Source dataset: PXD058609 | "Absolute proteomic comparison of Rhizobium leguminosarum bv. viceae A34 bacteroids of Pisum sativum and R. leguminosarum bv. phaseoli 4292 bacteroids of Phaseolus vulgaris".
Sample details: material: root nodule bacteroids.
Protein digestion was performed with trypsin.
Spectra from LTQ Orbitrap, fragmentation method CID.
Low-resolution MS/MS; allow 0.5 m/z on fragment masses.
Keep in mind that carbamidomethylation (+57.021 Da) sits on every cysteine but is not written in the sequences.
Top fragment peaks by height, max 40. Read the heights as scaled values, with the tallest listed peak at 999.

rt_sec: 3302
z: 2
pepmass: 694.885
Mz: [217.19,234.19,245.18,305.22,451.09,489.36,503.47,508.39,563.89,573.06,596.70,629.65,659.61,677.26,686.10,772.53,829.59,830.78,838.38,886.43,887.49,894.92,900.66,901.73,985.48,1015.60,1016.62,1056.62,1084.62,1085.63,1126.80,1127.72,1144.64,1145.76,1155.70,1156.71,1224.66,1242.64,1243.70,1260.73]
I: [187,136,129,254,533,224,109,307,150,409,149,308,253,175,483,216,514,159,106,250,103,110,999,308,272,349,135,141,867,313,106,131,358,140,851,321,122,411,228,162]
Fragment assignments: {"a2 or y2-NH3": 217.19, "y2": 234.19, "b2": 245.18, "y3": 305.22, "y9++": 451.09, "b4": 489.36, "y5": 503.47, "y10++": 508.39, "y11-H2O++": 563.89, "y11++": 573.06, "y12++": 629.65, "y6": 659.61, "p-H2O++": 686.10, "y7": 772.53, "y8": 829.59, "y8 13C": 830.78, "b8": 886.43, "b8 13C": 887.49, "y9": 900.66, "y9 13C": 901.73, "b9": 985.48, "y10": 1015.60, "y10 13C": 1016.62, "a10": 1056.62, "b10": 1084.62, "b10 13C": 1085.63, "y11-NH3 or a11": 1127.72, "y11": 1144.64, "y11 13C": 1145.76, "b11": 1155.70, "b11 13C": 1156.71, "b12-H2O": 1224.66, "b12": 1242.64, "b12 13C": 1243.70}
Best candidate: MLEDAGLRVVASK, 0.99
Chemical formula: C59H105N17O19S
Monoisotopic mass: 1387.7493 Da
Bond coverage: 12 of 12
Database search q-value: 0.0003
Organism: Rhizobium leguminosarum
Precursor neutral mass: 1387.755 Da
Order not shown by the fragments: none